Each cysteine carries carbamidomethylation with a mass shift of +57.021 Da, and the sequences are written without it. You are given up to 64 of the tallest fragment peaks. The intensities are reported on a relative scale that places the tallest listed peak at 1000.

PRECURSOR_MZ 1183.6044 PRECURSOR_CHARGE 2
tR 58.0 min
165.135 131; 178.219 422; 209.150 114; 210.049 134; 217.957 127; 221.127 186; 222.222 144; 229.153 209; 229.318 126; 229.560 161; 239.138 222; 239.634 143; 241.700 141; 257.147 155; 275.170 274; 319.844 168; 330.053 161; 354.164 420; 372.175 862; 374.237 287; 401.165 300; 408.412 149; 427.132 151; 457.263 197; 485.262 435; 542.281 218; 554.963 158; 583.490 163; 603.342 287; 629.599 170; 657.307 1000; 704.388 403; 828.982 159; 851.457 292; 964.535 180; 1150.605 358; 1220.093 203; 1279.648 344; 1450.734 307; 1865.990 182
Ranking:
  [Acetyl]-LTDLGDFIGIEGELFTTQVGAK | fairly confident
Precursor mass error: -4.7 ppm; Intensity explained: 63%; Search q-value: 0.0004; Protein: Lysine--tRNA ligase (lysS, A5FIL3); Position in protein: 101-122; Taxon: Flavobacterium johnsoniae; Measured neutral mass: 2365.194 Da
Peak identities: 657.307 = b6, 372.175 = b3, 485.262 = b4, 354.164 = b3-H2O, 704.388 = y7, 1150.605 = y11, 1279.648 = y12, 401.165 = internal DLGD, 851.457 = y8, 374.237 = y4, 603.342 = y6, 275.170 = y3, 239.138 = b2-H2O, 542.281 = b5, 229.153 = a2, 457.263 = a4, 964.535 = y9, 257.147 = b2

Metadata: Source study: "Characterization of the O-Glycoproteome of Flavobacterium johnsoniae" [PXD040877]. The analysed material came from Flavobacterium johnsoniae UW101. Experimental condition: strain: UW101; material: soluble fraction; extract: SDS-PAGE gel bands, trypsin digest. Digested with trypsin. Data acquired on Orbitrap Fusion Lumos.